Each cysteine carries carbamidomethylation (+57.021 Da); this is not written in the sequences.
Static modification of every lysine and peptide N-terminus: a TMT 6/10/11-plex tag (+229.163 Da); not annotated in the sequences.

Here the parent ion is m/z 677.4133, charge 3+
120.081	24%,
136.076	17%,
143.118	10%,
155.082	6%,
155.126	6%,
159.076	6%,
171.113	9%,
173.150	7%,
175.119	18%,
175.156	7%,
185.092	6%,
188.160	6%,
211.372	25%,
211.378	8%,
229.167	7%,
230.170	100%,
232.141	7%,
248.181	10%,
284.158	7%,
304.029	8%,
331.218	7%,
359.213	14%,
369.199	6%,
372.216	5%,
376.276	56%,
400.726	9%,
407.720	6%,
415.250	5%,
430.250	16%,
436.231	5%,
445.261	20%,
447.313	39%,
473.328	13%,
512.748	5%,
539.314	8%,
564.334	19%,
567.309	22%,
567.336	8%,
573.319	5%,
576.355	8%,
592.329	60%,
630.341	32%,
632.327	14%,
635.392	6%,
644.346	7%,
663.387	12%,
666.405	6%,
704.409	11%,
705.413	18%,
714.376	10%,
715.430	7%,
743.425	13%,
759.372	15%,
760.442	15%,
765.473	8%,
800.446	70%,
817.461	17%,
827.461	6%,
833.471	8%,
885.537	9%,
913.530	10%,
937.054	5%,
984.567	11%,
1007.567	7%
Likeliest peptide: EAHFLVEELKK
How sure: 99%
PTMs: only the fixed ones
Theoretical neutral mass: 2029.2180 Da
Error: +0.0 ppm
Matched intensity: 28%
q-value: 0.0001
Organism: Mus musculus
Precursor neutral mass: 2029.218 Da
Assignments: 230.17 -> tag ion, 376.28 -> y1, 120.08 -> F immonium, 567.31 -> b3, 430.25 -> b2, 359.21 -> b1, 714.38 -> b4, 539.31 -> a3, 331.22 -> a1, 284.16 -> b3^2, 827.46 -> b5

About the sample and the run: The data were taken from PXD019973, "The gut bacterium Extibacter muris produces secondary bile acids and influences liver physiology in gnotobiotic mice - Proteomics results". Sample organism: Mus musculus. Experimental condition: material: liver. The proteins were cleaved with trypsin. MS used: Q Exactive HF.